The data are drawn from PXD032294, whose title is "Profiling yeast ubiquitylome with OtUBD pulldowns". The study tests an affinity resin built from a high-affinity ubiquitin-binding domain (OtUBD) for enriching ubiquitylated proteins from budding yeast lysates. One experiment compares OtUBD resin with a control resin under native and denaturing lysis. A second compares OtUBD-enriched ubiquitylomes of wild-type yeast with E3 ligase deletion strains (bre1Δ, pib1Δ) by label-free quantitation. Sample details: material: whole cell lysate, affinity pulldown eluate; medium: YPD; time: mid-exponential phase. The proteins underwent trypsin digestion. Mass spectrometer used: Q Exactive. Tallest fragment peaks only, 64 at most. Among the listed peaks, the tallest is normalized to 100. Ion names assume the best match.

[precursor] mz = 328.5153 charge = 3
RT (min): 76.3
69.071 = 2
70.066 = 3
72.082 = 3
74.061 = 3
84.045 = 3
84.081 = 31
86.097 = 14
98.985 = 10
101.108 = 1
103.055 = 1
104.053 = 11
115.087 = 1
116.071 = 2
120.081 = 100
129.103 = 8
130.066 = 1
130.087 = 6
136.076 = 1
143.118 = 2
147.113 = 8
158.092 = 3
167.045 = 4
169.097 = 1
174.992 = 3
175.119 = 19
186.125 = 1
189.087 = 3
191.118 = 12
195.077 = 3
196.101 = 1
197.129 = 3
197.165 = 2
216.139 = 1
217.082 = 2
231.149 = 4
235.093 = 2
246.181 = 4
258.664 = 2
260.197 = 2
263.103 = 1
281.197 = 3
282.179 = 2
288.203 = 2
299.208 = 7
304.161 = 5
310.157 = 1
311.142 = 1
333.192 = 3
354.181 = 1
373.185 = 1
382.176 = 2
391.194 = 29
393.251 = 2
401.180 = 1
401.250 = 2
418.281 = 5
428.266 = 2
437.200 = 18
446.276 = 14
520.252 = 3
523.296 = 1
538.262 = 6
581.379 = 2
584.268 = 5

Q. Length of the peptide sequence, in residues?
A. The peptide has 8 residues.

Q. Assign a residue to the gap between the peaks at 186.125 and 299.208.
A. A difference of 113.083 is observed; it matches leucine or isoleucine (L/I), residue mass 113.084.

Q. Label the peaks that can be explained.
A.
ion	m/z
y1	175.119
y2	304.161
y3	391.194
y3++	196.101
y4	538.262
b2	186.125
b3	299.208
b4	446.276
y1-NH3	158.092
y3-H2O	373.185
y4-H2O	520.252
b2-NH3	169.097
b3-H2O	281.197
b3-NH3	282.179
b4-H2O	428.266
a1	101.108
a4	418.281
internal SE-CO	189.087
internal SE	217.082
internal FFS	382.176
immonium E-H2O	84.045
immonium K-NH3	84.081
immonium L/I	86.097
immonium F	120.081

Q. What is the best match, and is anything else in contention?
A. KGLFFSER (very high, 99%)

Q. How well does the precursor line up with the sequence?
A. The calculated m/z equals 328.5151; accordingly, the error equals +0.5 ppm.

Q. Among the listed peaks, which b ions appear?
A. b2, b3 and b4.